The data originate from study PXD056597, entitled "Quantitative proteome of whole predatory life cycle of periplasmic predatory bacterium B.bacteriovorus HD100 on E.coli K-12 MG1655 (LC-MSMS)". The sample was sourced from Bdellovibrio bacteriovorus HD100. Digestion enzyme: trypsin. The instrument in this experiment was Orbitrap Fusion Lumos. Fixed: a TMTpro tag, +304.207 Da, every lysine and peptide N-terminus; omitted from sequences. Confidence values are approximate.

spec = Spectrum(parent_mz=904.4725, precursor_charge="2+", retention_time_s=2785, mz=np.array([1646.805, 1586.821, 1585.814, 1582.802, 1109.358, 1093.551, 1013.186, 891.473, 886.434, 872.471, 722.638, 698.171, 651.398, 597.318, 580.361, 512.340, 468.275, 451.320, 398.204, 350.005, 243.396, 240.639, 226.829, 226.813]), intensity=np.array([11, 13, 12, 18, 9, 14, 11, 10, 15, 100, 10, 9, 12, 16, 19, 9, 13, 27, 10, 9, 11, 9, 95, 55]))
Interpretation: YEM(ox)GVQEAEK (99%)
Modified residues: oxidation on M3 | Intensity explained: 41% | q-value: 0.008
Annotated peaks: 451.320 (y1+); 468.275 (b1+); 580.361 (y2+); 597.318 (b2+); 651.398 (y3+); 872.471 (prec-CH4SO++); 891.473 (y5-NH3+); 1093.551 (b7-CH4SO+)